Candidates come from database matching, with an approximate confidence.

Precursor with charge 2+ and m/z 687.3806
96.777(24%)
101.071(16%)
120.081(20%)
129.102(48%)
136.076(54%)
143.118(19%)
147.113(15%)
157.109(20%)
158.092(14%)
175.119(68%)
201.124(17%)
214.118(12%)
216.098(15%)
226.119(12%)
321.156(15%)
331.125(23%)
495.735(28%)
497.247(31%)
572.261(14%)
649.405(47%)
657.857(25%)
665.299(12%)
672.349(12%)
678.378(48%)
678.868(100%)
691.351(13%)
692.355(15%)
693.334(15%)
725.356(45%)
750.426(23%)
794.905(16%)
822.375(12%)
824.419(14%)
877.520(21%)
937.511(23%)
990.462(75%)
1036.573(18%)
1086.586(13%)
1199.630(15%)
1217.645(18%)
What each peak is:
mz,ion
175.119,y1
649.405,y5
877.520,y7
1217.645,y10
497.247,b4
725.356,b6
824.419,b7
937.511,b8
1036.573,b9
1199.630,b10
157.109,y1-18
158.092,y1-17
321.156,y2-17
678.378,p-18(2+)
678.868,p-17(2+)
226.119,int PQ
101.071,imm(Q)
136.076,imm(Y)
Best candidate: RPQDLDVIVYR, probability 0.99
Modifications: none
Calculated mass: 1372.7463 Da
Mass error: +0.3 ppm
Backbone bonds with an ion: 7 of 10
Residues the ladder does not order: P2-D4, L5-D6

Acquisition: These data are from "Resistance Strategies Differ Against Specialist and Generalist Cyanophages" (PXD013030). Conditions of this sample: organism: Synechococcus; treatment: cyanophage infection. Proteins were digested with trypsin. Instrument: Q Exactive, HCD.